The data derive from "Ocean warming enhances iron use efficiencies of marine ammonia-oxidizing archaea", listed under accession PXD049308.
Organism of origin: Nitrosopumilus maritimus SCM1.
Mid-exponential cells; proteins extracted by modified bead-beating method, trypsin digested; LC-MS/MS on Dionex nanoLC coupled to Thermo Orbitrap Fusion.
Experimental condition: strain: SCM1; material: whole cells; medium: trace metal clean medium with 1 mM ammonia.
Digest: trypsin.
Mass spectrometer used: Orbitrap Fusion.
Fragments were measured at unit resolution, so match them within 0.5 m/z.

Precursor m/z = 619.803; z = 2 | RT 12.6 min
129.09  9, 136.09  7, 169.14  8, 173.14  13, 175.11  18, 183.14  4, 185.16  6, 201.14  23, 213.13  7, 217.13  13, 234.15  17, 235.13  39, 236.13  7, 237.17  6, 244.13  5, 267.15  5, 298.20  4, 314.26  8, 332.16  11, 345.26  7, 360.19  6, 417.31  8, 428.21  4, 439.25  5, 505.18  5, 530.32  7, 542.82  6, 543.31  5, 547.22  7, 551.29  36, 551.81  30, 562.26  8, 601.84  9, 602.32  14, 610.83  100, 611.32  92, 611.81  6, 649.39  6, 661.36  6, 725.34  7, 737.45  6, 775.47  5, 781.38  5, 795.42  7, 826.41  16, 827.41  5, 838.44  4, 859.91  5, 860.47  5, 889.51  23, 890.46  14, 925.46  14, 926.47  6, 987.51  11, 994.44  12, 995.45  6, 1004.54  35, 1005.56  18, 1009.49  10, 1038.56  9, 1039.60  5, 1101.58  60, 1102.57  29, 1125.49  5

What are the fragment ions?
y1 at 175.11, y3 at 417.31, y4 at 530.32, y5 at 661.36, y6 at 775.47, y7 at 889.51, y8 at 1004.54, y9 at 1101.58, y9^2 at 551.29, b2 at 235.13, y8-17 at 987.51, b2-18 at 217.13, b3-18 at 332.16, p-18^2 at 610.83, y7 M+1 at 890.46, y8 M+1 at 1005.56, y9 M+1 at 1102.57

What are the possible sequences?
#1 HPDNNMLLER | firm

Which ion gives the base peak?
At m/z 610.83 the ion is p-18^2, which denotes the whole peptide after loss of water.

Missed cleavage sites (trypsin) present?
Missed cleavages: none.

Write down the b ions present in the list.
b2.

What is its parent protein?
Uncharacterized protein (Nmar_0665, A9A3D2), residues 439 to 448.